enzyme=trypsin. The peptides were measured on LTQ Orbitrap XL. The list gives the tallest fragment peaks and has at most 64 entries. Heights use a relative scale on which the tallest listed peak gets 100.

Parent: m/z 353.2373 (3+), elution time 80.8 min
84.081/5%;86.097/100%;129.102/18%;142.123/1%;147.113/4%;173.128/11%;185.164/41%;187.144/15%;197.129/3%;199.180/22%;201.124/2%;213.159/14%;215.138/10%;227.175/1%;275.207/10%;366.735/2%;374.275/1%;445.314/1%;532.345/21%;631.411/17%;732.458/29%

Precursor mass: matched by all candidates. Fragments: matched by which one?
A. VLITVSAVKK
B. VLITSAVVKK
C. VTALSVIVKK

A: VLITVSAVKK.

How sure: 99%
Annotation: imm K-NH3 = 84.081, imm L/I = 86.097, y1-H2O = 129.102, y1 = 147.113, internal TV-CO = 173.128, a2 = 185.164, internal IT-CO = 187.144, internal IT-H2O = 197.129, internal LI-CO = 199.180, internal TV = 201.124, b2 = 213.159, internal IT = 215.138, internal LI = 227.175, y2 = 275.207, y7^2 = 366.735, y3 = 374.275, y4 = 445.314, y5 = 532.345, y6 = 631.411, y7 = 732.458